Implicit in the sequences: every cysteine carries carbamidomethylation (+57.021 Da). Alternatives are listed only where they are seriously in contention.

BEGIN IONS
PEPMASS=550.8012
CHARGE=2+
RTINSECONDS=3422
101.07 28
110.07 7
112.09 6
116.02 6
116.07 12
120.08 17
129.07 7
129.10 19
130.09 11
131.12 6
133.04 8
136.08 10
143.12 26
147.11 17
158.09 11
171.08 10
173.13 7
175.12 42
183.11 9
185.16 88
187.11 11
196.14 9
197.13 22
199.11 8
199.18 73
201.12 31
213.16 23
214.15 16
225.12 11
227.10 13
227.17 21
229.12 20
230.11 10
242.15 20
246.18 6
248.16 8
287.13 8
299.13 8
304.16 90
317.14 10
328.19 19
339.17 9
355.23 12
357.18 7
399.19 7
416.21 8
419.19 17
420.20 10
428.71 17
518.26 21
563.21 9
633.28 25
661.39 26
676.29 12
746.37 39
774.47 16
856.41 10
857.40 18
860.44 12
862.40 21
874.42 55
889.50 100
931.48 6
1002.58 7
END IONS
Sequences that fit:
1) IIQLDVDER | firm, 99%
Chemical formula: C47H81N13O17
Precursor error: +0.5 ppm
Intensity explained: 41%
Bonds covered: 7 of 8
Protein's organism: Brugia malayi
Neutral mass: 1099.588 Da
Residues the ladder does not order: none
Annotation: 101.07 immonium Q; 112.09 immonium R-NH3; 158.09 y1-NH3; 175.12 y1; 199.18 a2; 227.17 b2; 287.13 y2-NH3; 304.16 y2; 317.14 y5(2+); 355.23 b3; 357.18 int(QLD); 419.19 y3; 428.71 y7-H2O(2+); 518.26 y4; 633.28 y5; 746.37 y6; 856.41 y7-H2O; 857.40 y7-NH3; 874.42 y7
Likely also present: VIDISTQVVK/2 at m/z 551.33, with 147.11 y1; 213.16 b2; 246.18 y2; 328.19 b3; 661.39 y6; 774.47 y7; 889.50 y8; 1002.58 y9

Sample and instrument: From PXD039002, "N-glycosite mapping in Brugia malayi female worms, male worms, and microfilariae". This sample is of Brugia malayi origin. The sample: material: microfilariae; time: microfilariae; treatment: PNGase F deglycosylation in 18O water; extract: total tryptic peptides (no enrichment). For digestion, trypsin was used. These are HCD spectra acquired on Q Exactive.